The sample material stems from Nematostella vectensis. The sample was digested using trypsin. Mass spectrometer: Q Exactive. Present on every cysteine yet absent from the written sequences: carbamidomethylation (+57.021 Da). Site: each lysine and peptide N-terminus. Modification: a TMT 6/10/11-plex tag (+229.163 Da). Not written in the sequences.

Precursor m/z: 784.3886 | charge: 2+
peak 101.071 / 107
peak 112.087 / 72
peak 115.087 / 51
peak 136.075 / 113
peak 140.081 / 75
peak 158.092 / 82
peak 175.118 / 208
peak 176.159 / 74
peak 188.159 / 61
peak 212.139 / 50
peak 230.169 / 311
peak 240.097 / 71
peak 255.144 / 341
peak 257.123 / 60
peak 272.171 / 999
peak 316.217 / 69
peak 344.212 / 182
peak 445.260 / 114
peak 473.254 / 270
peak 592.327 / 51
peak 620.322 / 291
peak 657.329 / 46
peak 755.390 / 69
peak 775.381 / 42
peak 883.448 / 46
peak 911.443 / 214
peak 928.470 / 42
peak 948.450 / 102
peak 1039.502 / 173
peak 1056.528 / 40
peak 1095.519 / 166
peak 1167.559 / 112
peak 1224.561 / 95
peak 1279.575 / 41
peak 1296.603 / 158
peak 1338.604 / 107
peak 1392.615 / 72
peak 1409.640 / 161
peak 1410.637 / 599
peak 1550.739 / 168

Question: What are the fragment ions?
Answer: y1 (175.12), y2 (272.17), y5 (657.33), y7 (948.45), y8 (1095.52), y9 (1224.56), b1 (344.21), b2 (473.25), b3 (620.32), b5 (911.44), b6 (1039.50), b7 (1167.56), b8 (1296.60), y1-NH3 (158.09), y2-NH3 (255.14), b8-NH3 (1279.58), a1 (316.22), a2 (445.26), a3 (592.33), a5 (883.45), precursor-H2O++ (775.38), internal QQ (257.12), immonium Q (101.07), immonium R-NH3 (112.09), immonium Y (136.08), whole tag (230.17)

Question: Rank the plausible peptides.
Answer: NEFYQQQEPR (confident)

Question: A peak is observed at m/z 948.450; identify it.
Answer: Peak at m/z 948.450, assigned y7: the last 7 residues (YQQQEPR), charge 1+.